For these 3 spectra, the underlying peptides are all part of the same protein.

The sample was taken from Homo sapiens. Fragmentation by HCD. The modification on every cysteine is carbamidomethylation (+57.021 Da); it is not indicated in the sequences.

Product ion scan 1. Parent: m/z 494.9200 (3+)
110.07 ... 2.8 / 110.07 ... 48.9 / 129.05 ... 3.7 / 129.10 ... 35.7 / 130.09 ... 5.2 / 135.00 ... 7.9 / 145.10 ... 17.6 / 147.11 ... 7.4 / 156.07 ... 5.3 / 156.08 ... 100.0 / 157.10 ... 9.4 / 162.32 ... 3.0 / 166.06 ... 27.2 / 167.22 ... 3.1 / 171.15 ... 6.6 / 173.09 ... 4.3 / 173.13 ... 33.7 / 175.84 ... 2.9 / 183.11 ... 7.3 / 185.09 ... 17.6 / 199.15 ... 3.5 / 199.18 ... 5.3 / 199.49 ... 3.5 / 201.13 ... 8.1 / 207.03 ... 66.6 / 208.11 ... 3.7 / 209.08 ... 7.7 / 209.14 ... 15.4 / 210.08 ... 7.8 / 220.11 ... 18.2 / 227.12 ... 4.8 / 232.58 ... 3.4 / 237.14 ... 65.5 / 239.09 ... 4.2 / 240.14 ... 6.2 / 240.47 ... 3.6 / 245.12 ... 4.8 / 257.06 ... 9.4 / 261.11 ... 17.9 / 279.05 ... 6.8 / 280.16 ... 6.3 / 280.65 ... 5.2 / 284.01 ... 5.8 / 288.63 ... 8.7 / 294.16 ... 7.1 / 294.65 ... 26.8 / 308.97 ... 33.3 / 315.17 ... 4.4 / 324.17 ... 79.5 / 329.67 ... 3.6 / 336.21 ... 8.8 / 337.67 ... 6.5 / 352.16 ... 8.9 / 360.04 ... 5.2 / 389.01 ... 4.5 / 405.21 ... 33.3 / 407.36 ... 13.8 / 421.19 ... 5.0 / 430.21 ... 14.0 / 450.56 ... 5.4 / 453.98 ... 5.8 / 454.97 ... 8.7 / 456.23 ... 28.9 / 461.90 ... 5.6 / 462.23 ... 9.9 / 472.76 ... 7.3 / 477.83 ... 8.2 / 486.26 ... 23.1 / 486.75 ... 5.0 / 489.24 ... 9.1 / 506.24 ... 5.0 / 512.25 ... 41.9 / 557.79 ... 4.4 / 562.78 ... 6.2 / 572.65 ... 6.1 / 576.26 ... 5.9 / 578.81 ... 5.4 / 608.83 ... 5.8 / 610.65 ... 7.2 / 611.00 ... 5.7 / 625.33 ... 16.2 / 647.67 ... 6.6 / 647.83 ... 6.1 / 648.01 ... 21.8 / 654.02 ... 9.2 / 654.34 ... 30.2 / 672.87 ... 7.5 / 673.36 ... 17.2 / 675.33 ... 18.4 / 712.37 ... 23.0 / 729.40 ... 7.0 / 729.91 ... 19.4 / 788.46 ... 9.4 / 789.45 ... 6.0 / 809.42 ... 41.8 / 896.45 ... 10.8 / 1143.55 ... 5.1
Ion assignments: b2-18^2 at 110.07; Imm-H at 110.07; y1 at 156.08; a2 at 209.14; y2 at 227.12; b2 at 237.14; b5^2 at 294.16; y3 at 324.17; b3 at 336.21; b6^2 at 337.67; y8^2 at 405.21; y13^3 at 461.90; b9^2 at 486.26; y5 at 512.25; y6 at 625.33; y7 at 712.37; y8 at 809.42; y9 at 896.45
Top candidate: VHVNHSPSISTPAH (confidence 90%)

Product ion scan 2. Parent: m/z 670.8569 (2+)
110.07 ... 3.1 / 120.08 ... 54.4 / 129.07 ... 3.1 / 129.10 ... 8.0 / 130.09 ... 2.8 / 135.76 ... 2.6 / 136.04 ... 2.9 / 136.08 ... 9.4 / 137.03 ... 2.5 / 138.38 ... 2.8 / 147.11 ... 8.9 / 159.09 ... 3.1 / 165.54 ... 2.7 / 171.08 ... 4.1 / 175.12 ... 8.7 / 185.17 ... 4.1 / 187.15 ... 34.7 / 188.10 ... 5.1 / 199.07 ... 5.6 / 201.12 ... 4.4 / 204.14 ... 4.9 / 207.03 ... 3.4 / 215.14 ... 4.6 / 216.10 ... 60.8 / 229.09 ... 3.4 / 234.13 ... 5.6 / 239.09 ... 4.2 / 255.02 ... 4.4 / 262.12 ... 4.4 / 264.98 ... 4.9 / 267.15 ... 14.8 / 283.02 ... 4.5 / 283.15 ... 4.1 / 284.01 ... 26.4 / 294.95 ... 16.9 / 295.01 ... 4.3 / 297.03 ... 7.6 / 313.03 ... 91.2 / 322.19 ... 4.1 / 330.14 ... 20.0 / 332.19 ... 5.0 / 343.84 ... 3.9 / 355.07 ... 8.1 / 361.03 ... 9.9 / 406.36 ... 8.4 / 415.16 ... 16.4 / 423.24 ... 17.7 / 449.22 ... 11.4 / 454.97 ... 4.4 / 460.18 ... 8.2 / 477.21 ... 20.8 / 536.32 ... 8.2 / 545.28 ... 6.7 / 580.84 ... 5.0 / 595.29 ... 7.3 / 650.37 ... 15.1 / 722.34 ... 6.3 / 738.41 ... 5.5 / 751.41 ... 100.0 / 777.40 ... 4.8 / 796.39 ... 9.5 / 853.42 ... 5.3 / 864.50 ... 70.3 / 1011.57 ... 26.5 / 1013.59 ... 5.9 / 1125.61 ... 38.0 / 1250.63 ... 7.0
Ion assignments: Imm-F at 120.08; y1 at 175.12; internal IT-28 at 187.15; a2 at 188.10; b2-17 at 199.07; internal IT at 215.14; b2 at 216.10; internal NN at 229.09; internal NF-28 at 234.13; internal NF at 262.12; y2 at 322.19; b3 at 330.14; y3 at 423.24; b4-17 at 460.18; b4 at 477.21; y4 at 536.32; y5 at 650.37; y6 at 751.41; y7 at 864.50; y8 at 1011.57; y9 at 1125.61
Top candidate: TNNFITNLTFR (confidence 99%)

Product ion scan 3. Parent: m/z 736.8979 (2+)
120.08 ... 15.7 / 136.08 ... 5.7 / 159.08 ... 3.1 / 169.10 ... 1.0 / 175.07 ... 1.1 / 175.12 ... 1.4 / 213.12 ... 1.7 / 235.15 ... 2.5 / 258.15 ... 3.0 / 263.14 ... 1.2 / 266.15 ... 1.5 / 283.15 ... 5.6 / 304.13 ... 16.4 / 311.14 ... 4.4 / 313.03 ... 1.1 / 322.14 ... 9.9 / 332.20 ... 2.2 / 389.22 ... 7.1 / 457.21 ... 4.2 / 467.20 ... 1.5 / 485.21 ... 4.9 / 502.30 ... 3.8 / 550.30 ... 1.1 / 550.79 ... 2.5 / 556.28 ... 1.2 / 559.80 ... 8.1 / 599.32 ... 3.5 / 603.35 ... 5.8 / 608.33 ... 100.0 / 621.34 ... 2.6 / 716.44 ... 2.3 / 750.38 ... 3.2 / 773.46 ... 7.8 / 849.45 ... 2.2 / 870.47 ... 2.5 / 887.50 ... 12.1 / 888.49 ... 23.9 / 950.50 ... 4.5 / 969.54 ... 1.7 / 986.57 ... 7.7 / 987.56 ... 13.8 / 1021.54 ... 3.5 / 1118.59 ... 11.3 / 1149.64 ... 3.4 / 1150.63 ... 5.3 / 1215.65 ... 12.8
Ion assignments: Imm-F at 120.08; b2 at 159.08; internal PA at 169.10; y1 at 175.12; b3 at 258.15; internal PPA at 266.15; y4 at 550.30; y10-18^2 at 550.79; y10^2 at 559.80; y11-18^2 at 599.32; y11^2 at 608.33; y5 at 621.34; y6 at 750.38; y7 at 849.45; y8 at 950.50; y9 at 1021.54; y10 at 1118.59; y11 at 1215.65
Top candidate: SAVPPATVEAFVER (confidence 99%)

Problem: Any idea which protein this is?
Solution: Calcium-activated chloride channel regulator 2 (CLCA2, Q9UQC9).

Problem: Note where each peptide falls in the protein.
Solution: TNNFITNLTFR (550-560), SAVPPATVEAFVER (600-613), VHVNHSPSISTPAH (689-702).

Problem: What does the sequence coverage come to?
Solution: Covered residues: 39/943 (4%).